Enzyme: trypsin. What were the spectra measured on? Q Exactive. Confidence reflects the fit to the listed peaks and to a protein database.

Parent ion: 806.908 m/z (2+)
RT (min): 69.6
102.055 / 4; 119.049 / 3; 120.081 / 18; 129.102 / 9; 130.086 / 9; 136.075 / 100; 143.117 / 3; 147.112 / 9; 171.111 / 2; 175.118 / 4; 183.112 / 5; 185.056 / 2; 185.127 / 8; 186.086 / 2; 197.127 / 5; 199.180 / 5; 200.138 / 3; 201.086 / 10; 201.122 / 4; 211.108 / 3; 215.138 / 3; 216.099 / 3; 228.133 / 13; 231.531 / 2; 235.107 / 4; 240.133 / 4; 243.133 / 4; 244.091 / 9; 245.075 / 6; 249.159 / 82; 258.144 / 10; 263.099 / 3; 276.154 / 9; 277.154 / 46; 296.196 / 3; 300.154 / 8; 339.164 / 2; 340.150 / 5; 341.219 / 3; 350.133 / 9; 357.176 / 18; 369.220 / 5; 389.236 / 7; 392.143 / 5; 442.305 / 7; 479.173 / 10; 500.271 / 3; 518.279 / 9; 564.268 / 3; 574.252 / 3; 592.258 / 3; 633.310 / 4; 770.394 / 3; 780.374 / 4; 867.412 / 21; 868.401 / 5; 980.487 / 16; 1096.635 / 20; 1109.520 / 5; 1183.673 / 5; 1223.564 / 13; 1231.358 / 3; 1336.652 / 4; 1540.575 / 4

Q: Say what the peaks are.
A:
immonium E 102.055
immonium F 120.081
y1-18 129.102
y1-17 130.086
immonium Y 136.075
y1 147.112
int(LS-18) 183.112
int(LN-28) 200.138
int(LS) 201.122
int(EL-28) 215.138
int(NE-28) 216.099
int(LN) 228.133
int(SF) 235.107
int(EL) 243.133
int(NE) 244.091
int(DE) 245.075
a2 249.159
y2-18 258.144
int(FD) 263.099
y2 276.154
b2 277.154
int(LNE-18) 339.164
int(LLN) 341.219
int(SFD) 350.133
int(LNE) 357.176
y3 389.236
int(FDE) 392.143
int(SFDE) 479.173
y4-18 500.271
y4 518.279
y5 633.310
y6 780.374
y7 867.412
y8 980.487
y9 1109.520
y10 1223.564
y11 1336.652

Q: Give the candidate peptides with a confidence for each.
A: YLLNELSFDEIEK - high, 99%